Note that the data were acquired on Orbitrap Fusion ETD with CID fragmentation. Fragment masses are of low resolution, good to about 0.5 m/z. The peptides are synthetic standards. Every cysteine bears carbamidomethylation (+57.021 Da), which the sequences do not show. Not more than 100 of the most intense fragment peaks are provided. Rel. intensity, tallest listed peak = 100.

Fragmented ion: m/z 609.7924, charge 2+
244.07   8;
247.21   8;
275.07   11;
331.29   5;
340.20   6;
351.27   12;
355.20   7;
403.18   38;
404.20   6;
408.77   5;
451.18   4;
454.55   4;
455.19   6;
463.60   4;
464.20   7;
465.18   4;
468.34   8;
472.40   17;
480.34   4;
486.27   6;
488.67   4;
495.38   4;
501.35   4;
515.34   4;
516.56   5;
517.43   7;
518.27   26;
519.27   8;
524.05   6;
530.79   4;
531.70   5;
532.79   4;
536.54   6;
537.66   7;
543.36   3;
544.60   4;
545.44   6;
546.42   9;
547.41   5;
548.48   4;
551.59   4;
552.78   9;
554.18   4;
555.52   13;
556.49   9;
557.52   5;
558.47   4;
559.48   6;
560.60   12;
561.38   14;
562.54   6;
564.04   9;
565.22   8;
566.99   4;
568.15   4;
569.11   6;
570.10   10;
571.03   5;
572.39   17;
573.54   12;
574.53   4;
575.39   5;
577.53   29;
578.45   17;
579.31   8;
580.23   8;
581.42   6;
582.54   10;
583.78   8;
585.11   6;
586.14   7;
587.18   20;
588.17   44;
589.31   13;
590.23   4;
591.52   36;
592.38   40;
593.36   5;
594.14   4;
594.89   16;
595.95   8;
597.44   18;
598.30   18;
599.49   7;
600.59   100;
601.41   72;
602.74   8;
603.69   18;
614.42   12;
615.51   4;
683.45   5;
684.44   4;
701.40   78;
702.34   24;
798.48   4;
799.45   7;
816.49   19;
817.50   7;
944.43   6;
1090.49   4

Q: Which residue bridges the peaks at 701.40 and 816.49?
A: The match is aspartate (D): gap 115.09, residue mass 115.03.

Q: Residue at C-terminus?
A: Lysine, K.

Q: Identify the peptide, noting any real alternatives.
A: (-17.03)-QYQDSPNQKK - firm, 99%

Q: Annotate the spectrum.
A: 600.59 p-H2O 2+, 701.40 y6, 403.18 b3, 518.27 b4, 702.34 b6, 587.18 b5-H2O, 816.49 y7, 351.27 y6 2+, 614.42 y5, 275.07 b2, 247.21 a2, 519.27 b4 isotope, 517.43 y4, 817.50 y7 isotope, 404.20 b3 isotope, 944.43 b8, 683.45 y6-H2O, 615.51 y5 isotope

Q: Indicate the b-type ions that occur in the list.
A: b2, b3, b4, b6 and b8.

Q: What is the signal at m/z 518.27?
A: The ion b4 accounts for m/z 518.27: the first 4 residues (QYQD), charge 1+.

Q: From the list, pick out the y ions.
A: y4, y5, y6 and y7.

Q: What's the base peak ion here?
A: m/z 600.59 is p-H2O 2+: the whole peptide after loss of water.